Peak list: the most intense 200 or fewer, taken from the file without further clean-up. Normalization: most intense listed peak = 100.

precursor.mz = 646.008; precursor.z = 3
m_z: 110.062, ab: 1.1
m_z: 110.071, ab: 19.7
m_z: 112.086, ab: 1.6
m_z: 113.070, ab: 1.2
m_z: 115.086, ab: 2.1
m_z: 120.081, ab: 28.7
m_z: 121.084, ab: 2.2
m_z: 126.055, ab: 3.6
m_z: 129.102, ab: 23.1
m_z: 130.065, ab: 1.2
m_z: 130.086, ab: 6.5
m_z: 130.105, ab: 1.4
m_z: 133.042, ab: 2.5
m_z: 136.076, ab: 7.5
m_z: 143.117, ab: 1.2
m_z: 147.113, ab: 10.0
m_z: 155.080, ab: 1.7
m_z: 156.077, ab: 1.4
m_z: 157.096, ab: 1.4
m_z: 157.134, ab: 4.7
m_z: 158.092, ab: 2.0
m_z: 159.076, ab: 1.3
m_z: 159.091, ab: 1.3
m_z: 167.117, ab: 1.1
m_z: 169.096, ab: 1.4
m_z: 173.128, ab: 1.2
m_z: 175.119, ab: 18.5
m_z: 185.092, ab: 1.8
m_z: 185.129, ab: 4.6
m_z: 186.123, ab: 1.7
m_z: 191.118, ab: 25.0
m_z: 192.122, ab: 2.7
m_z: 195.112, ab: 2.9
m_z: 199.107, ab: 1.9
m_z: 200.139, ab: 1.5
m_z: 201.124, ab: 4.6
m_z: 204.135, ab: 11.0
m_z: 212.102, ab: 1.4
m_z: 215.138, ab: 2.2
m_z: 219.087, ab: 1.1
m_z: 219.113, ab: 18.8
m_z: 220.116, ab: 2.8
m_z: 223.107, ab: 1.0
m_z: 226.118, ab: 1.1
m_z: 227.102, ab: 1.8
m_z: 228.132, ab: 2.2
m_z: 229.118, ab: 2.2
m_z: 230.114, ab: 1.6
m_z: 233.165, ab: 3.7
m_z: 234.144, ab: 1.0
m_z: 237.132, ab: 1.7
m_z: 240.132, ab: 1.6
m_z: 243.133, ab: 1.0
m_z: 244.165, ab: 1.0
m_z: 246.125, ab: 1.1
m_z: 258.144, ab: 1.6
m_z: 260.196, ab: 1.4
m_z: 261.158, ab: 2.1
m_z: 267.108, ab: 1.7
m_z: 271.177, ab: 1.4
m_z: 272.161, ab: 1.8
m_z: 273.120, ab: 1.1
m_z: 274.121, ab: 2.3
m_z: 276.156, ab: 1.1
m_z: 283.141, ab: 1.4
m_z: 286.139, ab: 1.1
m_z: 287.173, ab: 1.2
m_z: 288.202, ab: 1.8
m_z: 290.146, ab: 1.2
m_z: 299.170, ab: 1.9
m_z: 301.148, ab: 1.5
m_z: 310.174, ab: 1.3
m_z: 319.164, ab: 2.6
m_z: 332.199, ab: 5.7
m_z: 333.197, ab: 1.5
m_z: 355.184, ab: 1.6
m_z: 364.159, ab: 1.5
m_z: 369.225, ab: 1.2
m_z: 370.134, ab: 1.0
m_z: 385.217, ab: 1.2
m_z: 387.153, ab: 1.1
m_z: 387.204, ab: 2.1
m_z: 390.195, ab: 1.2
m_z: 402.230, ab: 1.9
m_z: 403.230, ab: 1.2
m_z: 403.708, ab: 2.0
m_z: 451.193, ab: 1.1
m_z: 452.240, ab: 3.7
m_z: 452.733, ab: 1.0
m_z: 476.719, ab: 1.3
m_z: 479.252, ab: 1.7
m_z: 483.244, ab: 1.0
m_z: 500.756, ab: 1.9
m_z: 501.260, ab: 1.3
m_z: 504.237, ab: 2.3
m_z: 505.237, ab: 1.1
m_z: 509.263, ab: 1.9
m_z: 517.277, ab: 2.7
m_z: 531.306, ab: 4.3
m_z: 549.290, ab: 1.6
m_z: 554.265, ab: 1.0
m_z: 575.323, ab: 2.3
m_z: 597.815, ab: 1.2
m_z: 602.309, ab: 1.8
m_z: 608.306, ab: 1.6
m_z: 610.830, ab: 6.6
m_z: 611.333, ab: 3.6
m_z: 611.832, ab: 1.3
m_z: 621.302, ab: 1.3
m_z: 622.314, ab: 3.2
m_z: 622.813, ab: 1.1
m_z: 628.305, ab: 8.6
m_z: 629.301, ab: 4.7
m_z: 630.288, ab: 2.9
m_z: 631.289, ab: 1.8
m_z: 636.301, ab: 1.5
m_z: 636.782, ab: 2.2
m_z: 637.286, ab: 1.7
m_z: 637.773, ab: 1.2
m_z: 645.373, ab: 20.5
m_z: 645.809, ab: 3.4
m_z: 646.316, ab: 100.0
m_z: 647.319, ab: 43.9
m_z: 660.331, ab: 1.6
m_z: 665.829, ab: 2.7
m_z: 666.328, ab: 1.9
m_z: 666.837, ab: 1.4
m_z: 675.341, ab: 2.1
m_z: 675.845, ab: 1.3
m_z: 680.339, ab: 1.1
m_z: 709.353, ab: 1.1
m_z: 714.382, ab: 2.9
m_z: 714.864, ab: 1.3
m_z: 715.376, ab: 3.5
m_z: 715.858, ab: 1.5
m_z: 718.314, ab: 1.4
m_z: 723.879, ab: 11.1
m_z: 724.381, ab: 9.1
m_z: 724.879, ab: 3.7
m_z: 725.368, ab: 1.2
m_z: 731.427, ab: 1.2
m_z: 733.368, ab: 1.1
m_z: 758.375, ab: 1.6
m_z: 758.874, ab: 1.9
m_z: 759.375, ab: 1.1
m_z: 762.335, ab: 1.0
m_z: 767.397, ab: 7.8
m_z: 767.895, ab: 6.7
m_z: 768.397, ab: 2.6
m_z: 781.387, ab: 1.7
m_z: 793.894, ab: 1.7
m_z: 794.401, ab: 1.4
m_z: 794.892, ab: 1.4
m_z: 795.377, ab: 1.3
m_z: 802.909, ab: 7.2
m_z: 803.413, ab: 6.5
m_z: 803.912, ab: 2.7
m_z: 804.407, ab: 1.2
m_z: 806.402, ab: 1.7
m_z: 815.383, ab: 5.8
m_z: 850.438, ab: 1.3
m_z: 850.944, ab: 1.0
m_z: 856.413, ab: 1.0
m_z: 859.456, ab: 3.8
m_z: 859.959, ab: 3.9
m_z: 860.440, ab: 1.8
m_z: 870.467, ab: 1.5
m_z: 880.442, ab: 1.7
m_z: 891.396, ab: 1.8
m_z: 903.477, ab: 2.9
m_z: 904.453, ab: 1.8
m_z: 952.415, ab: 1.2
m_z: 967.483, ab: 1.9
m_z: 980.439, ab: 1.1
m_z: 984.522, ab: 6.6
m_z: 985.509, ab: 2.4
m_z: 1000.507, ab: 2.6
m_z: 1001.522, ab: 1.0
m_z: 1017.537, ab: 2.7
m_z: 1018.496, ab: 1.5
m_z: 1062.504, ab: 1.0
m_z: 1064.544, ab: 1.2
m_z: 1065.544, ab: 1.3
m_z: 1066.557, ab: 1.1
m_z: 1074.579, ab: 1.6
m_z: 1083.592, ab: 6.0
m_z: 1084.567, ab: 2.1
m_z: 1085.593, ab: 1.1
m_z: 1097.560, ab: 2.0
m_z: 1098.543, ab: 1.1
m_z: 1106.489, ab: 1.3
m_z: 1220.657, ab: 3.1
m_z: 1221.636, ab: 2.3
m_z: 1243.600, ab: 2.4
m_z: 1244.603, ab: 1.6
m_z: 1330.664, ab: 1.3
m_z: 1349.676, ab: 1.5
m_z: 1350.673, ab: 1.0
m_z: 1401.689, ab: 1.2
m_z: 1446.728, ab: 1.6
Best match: AFLASPEHVNRPINAN(deam)GK [0.98]
PTMs: deamidation on N16
Molecular formula: C85H134N26O26
Bond coverage: 15 of 17
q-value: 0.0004
Protein's organism: Oryctolagus cuniculus
Order not fixed by the main ion series: A1-F2, P12-I13
Interpreted peaks:
| m/z | ion |
|---|---|
| 110.071 | imm. H |
| 112.086 | imm. R-NH3 |
| 120.081 | imm. F |
| 121.084 | imm. F isotope |
| 129.102 | y1-H2O |
| 130.086 | y1-NH3 |
| 130.105 | y1-H2O isotope |
| 147.113 | y1 |
| 157.096 | internal SP-CO |
| 157.134 | internal LA-CO |
| 159.076 | internal AS |
| 185.092 | internal SP |
| 185.129 | internal LA |
| 186.123 | y2-H2O |
| 191.118 | a2 |
| 192.122 | a2 isotope |
| 199.107 | internal PE-CO |
| 200.139 | internal IN-CO |
| 204.135 | y2 |
| 219.113 | b2 |
| 220.116 | b2 isotope |
| 227.102 | internal PE |
| 228.132 | internal IN |
| 233.165 | internal FL-CO |
| 261.158 | internal FL |
| 267.108 | internal EH |
| 272.161 | internal LAS |
| 299.170 | internal INA |
| 319.164 | y3 |
| 332.199 | b3 |
| 364.159 | internal PEH |
| 385.217 | b4-H2O |
| 390.195 | y4 |
| 451.193 | internal SPEH |
| 504.237 | y5 |
| 505.237 | y5 isotope |
| 602.309 | y11-NH3++ |
| 610.830 | y11++ |
| 611.333 | y11++ isotope |
| 611.832 | y11++ 2nd isotope |
| 675.341 | y12++ |
| 675.845 | y12++ isotope |
| 714.382 | y7 |
| 714.864 | y13-H2O++ |
| 715.376 | y13-NH3++ |
| 723.879 | y13++ |
| 724.381 | y13++ isotope |
| 724.879 | y13++ 2nd isotope |
| 758.375 | y14-H2O++ |
| 758.874 | y14-NH3++ |
| 759.375 | y14-NH3++ isotope |
| 767.397 | y14++ |
| 767.895 | y14++ isotope |
| 768.397 | y14++ 2nd isotope |
| 793.894 | y15-H2O++ |
| 794.401 | y15-H2O++ isotope |
| 802.909 | y15++ |
| 803.413 | y15++ isotope |
| 803.912 | y15++ 2nd isotope |
| 850.438 | y16-H2O++ |
| 850.944 | y16-H2O++ isotope |
| 859.456 | y16++ |
| 859.959 | y16++ isotope |
| 870.467 | y8 |
| 967.483 | y9-NH3 |
| 984.522 | y9 |
| 1083.592 | y10 |
| 1220.657 | y11 |
| 1349.676 | y12 |
| 1350.673 | y12 isotope |
| 1446.728 | y13 |

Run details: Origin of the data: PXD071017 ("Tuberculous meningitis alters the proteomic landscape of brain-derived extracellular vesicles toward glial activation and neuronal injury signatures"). Taxonomy: Oryctolagus cuniculus. Proteins were proteolysed with trypsin. Mass spectrometer: Orbitrap Exploris 240.